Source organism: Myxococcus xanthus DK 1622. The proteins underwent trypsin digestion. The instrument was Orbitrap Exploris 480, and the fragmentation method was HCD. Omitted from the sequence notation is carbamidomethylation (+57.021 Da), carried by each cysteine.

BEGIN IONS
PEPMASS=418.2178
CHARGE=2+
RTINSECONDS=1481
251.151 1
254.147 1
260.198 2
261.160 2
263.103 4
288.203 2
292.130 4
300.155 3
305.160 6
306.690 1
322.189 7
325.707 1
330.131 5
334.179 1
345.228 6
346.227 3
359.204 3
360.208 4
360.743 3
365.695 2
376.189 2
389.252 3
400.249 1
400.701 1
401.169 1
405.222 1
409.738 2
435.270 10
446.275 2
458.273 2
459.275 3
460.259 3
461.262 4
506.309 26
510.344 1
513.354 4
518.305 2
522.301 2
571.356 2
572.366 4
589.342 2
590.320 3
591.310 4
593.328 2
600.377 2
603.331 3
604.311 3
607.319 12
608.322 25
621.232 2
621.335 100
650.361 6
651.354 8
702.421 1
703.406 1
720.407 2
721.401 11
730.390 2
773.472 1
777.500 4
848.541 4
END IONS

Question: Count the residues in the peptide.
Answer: Its length is 7 residues.

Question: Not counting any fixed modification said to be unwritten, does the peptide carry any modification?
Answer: The answer is no.

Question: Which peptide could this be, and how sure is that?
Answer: DVDALFR, 0.99

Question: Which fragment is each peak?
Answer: 261.160 is int LF; 300.155 is int DAL; 305.160 is y2-NH3; 322.189 is y2; 330.131 is b3; 401.169 is b4; 435.270 is y3; 506.309 is y4; 603.331 is y5-H2O; 604.311 is y5-NH3; 621.335 is y5; 720.407 is y6

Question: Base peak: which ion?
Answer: The signal at m/z 621.335 corresponds to y5, namely the last 5 residues (DALFR), charge 1+.

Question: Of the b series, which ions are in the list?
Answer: b3 and b4.

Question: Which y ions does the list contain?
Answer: y2, y3, y4, y5 and y6.